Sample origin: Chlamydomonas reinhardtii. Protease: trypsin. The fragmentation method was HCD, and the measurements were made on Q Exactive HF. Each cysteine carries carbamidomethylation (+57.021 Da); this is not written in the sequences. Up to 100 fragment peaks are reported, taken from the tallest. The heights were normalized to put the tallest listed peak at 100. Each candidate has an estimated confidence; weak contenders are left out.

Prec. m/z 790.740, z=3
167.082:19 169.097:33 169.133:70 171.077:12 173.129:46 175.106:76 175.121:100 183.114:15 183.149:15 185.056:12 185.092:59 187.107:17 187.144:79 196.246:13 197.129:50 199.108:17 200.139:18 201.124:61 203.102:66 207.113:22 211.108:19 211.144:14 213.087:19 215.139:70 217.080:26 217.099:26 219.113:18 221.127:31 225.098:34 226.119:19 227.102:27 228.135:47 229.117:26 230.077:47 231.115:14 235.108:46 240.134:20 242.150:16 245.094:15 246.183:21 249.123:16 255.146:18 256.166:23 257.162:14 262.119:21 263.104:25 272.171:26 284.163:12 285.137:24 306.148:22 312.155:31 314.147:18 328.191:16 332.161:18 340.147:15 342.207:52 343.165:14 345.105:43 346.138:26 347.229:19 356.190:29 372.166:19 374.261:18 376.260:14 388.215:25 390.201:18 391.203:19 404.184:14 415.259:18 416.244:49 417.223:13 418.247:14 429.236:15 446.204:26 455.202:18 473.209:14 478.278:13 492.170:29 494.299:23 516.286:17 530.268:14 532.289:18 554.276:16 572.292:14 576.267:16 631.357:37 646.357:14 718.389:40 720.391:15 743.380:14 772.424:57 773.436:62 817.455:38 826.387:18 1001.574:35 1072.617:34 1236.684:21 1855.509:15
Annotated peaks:
- a(2), 175.11
- b(2), 203.10
- y(14)-H2O^2+, 773.44
- b(2)-H2O, 185.09
- y(6), 718.39
- y(7), 817.46
- y(5), 631.36
- y(9), 1001.57
- y(10), 1072.62
- y(4), 494.30
- y(2), 246.18
- y(3), 347.23
- b(3)-H2O, 332.16
Suggested sequence: TTFDNDLTVQYAALVSHFTVK
Match confidence: 90%
Modified residues: none; Molecular formula: C108H164N26O34; Theoretical neutral mass: 2369.1903 Da; Backbone bonds with an ion: 9 of 20; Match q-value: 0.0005; Source protein: Dynein light chain roadblock (LC7, Q9SWQ6); Neutral mass: 2369.198 Da; Order not fixed by the main ion series: F3-Y11, A13-L14, V20-K21